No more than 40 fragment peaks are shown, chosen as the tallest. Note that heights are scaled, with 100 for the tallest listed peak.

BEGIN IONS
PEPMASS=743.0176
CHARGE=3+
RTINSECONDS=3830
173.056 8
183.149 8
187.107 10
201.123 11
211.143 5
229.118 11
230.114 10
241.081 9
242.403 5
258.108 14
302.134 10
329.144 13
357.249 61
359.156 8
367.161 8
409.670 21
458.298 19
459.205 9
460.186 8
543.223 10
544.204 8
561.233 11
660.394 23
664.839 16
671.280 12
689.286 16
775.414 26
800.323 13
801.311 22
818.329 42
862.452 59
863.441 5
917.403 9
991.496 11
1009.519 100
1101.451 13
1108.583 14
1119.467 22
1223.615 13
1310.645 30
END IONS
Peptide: QEAMTQEVSDVFSDTTTPIK (confident, 99%)
Modified residues: none; Monoisotopic mass: 2226.0362 Da; Cleavages seen: 15 of 19; Precursor neutral mass: 2226.031 Da; Residues the ladder does not order: Q1-E2, P18-K20
Peak annotations: int(PI-CO) (183.149) | int(VS) (187.107) | int(EV-CO) (201.123) | int(PI) (211.143) | int(EV) (229.118) | a2+ (230.114) | b2-NH3+ (241.081) | b2+ (258.108) | int(VSD) (302.134) | b3+ (329.144) | y3+ (357.249) | int(TQE) (359.156) | y4+ (458.298) | b4+ (460.186) | b5-H2O+ (543.223) | b5-NH3+ (544.204) | b5+ (561.233) | y6+ (660.394) | b6-H2O+ (671.280) | b6+ (689.286) | y7+ (775.414) | b7-H2O+ (800.323) | b7-NH3+ (801.311) | b7+ (818.329) | y8+ (862.452) | b8+ (917.403) | y9-H2O+ (991.496) | y9+ (1009.519) | b10-H2O+ (1101.451) | y10+ (1108.583) | b10+ (1119.467) | y11+ (1223.615) | y12+ (1310.645)

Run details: Taxon: Homo sapiens. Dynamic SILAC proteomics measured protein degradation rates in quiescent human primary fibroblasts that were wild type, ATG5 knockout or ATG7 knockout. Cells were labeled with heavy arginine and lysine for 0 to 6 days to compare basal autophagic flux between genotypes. The sample: strain: HCA2-hTert; material: primary fibroblasts; genotype: wild type; treatment: heavy SILAC labeling (13C6 Arg, 13C6 Lys); time: 4 days of labeling; medium: SILAC MEM with 15% dialyzed FBS; setting: confluent quiescent culture; fraction: 3. The technique used to fragment the peptides was HCD.